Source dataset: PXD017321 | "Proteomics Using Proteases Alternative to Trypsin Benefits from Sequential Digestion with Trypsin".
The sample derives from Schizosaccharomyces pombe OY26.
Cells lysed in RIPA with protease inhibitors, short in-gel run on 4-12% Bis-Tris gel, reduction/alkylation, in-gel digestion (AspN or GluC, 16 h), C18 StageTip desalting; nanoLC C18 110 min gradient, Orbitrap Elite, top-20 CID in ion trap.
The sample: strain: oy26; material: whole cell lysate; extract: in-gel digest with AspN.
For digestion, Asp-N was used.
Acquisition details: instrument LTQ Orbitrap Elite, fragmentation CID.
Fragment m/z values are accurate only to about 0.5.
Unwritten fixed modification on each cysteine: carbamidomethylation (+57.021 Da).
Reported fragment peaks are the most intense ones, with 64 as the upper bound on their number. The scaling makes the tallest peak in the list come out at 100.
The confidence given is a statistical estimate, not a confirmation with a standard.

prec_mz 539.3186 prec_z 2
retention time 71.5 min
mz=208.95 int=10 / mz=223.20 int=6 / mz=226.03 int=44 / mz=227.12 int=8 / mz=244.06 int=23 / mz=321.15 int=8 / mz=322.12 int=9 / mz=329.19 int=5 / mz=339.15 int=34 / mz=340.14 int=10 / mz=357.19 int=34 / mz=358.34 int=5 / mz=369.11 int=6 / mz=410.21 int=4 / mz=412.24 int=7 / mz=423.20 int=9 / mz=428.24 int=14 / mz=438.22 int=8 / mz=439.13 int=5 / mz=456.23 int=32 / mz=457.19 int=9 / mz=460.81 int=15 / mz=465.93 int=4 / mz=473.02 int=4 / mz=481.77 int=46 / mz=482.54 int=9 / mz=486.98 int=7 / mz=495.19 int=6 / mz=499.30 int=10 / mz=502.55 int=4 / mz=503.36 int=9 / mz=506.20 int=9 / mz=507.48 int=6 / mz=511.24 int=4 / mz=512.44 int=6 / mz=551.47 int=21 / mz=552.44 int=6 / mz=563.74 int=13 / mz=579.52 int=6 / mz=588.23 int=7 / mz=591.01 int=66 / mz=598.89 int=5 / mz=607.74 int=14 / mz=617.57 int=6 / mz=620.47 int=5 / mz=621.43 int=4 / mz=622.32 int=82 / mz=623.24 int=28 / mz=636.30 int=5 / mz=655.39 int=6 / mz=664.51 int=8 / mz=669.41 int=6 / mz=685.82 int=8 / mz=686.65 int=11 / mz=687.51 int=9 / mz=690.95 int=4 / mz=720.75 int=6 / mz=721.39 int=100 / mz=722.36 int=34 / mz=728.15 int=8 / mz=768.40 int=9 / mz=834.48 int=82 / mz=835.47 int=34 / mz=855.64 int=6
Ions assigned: 223.20 y2 +GF, 423.20 y4 +LS, 622.32 y6 +AK, 721.39 y7 +V, 834.48 y8 +L, 481.77 y9++ +K, 244.06 b2 +DK, 357.19 b3 +L, 456.23 b4 +V, 655.39 b6 +AK, 768.40 b7 +L, 855.64 b8 +S, 226.03 b2-H2O, 339.15 b3-H2O, 438.22 b4-H2O, 329.19 a3, 428.24 a4, 499.30 a5, 358.34 b3 M+1, 457.19 b4 M+1, 623.24 y6 M+1, 722.36 y7 M+1, 835.47 y8 M+1
Possible identities:
  DKLVAKLSGF - confident
Modified residues: none; Calculated mass: 1076.6230 Da; Mass error: -0.3 ppm; Backbone bonds with an ion: 7 of 9; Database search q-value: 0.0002; From protein: Adenylosuccinate lyase (ade8, O60105); Organism: Schizosaccharomyces pombe; Observed mass: 1076.623 Da; Order not shown by the fragments: A5-K6, G9-F10